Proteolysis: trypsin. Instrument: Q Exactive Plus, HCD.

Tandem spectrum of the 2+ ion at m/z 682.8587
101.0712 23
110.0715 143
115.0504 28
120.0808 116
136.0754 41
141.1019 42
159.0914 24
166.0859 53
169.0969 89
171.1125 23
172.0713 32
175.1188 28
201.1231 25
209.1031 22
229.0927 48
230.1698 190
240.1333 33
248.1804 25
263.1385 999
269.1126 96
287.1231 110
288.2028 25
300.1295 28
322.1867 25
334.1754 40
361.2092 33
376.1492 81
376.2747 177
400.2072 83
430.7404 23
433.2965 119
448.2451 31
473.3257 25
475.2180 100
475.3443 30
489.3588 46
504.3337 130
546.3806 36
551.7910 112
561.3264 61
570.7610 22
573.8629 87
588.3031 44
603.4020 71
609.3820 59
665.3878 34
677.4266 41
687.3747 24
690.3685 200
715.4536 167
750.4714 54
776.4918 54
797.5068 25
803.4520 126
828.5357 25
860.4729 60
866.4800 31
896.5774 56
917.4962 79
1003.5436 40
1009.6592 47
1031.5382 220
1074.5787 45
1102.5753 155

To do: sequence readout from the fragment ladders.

Precursor m/z 682.8587, charge 2+, neutral mass 1363.703 Da.

y series from the C-terminal end, starting value H2O + H+ (19.018):
y1 166.0859: +147.0681 = F
y2 263.1385: +97.0526 = P
y3 334.1754: +71.0369 = A
From the final y ion to the full peptide (MH+): 1030.53 = a gap, left open

b series, N-terminal residue first, counted from a proton (1.007):
b1 361.2092: +360.2019 = M with the terminal +229.16
b2 448.2451: +87.0359 = S
b3 561.3264: +113.0813 = L/I
b4 690.3685: +129.0421 = E
b5 803.4520: +113.0835 = L/I
b6 860.4729: +57.0209 = G
b7 917.4962: +57.0233 = G
b8 1031.5382: +114.0420 = N
b9 1102.5753: +71.0371 = A
Between the last b ion and the whole peptide (MH+ - H2O): 244.12 = a gap consistent with F + P, or L/I + M

Assigned peptide (+229.16)-MSLELGGNAPF, theoretical mass 1363.701 Da. The steps do not tell L from I, so the letters chosen there are not shown by the ladders.

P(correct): 99%
Fragment assignments:
115.0504  internal GG
120.0808  imm. F
141.1019  internal AP-CO
166.0859  y1
169.0969  internal AP
171.1125  internal LG
172.0713  internal GN
201.1231  internal SL
229.0927  internal GGN
230.1698  cleaved tag
263.1385  y2
300.1295  internal GGNA
334.1754  y3
361.2092  b1
448.2451  b2
561.3264  b3
690.3685  b4
803.4520  b5
860.4729  b6
917.4962  b7
1003.5436  a8
1031.5382  b8
1074.5787  a9
1102.5753  b9